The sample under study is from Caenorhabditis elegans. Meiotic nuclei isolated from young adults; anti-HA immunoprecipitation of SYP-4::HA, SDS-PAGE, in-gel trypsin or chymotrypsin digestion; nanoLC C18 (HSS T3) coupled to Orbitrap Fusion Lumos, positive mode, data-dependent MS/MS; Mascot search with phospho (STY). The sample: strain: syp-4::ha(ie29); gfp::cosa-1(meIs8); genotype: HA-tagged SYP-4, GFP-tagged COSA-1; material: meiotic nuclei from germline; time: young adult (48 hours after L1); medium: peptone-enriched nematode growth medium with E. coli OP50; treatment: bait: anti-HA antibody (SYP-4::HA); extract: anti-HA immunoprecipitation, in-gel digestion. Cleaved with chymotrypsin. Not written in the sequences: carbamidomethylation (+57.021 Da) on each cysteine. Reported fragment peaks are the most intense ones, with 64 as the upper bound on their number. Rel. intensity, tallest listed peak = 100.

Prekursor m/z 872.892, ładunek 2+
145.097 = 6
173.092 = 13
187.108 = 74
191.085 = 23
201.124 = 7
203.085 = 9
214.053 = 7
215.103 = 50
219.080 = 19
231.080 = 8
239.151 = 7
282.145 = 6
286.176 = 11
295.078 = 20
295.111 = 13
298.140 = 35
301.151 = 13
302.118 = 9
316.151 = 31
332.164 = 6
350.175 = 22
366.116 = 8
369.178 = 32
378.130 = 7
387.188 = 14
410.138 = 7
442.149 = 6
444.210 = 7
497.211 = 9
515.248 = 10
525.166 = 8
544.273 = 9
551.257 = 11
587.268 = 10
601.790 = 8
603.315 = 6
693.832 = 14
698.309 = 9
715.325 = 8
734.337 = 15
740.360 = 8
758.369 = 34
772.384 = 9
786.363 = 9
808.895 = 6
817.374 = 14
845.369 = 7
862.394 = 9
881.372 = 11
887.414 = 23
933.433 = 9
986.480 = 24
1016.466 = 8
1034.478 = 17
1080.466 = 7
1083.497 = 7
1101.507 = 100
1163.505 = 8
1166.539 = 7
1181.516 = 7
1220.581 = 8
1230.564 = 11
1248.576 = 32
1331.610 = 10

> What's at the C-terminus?
L/I, that is, leucine or isoleucine.

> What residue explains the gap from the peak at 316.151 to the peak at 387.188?
The spacing of 71.037 matches alanine (A), whose residue mass is 71.037.

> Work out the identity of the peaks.
350.175 [y3 +M(+15.99)AL]; 497.211 [y4 +M(+15.99)]; 715.325 [y12++]; 215.103 [b2 +DV]; 316.151 [b3 +T]; 387.188 [b4 +A]; 515.248 [b5 +Q]; 758.369 [b7 +KD]; 986.480 [b9 +ID]; 1101.507 [b10 +D]; 551.257 [b10++]; 1248.576 [b11 +F]; 698.309 [b12++ +M(+15.99)]; 286.176 [y3-CH4SO]; 332.164 [y3-H2O]; 1166.539 [y10-CH4SO]; 298.140 [b3-H2O]; 369.178 [b4-H2O]; 740.360 [b7-H2O]; 1083.497 [b10-H2O]; 1230.564 [b11-H2O]; 1331.610 [b12-CH4SO]; 187.108 [a2]; 1220.581 [a11]; 145.097 [internal-TA-CO]; 173.092 [internal-TA]; 191.085 [internal-M(+15.99)A-CO]; 201.124 [internal-VT]; 219.080 [internal-M(+15.99)A]; 295.078 [internal-M(+15.99)M(+15.99)]; 295.111 [internal-FM(+15.99)]; 301.151 [internal-TAQ]; 366.116 [internal-M(+15.99)M(+15.99)A]; 378.130 [internal-DDF]; 410.138 [internal-DFM(+15.99)]; 442.149 [internal-FM(+15.99)M(+15.99)]; 525.166 [internal-DDFM(+15.99)]

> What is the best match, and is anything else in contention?
DVTAQKDIDDFM(+15.99)M(+15.99)AL (0.99)

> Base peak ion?
That peak, m/z 1101.507, is b10: the first 10 residues (DVTAQKDIDD), charge 1+.

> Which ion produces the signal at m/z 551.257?
The peak at m/z 551.257 belongs to b10++, i.e. the first 10 residues (DVTAQKDIDD), charge 2+.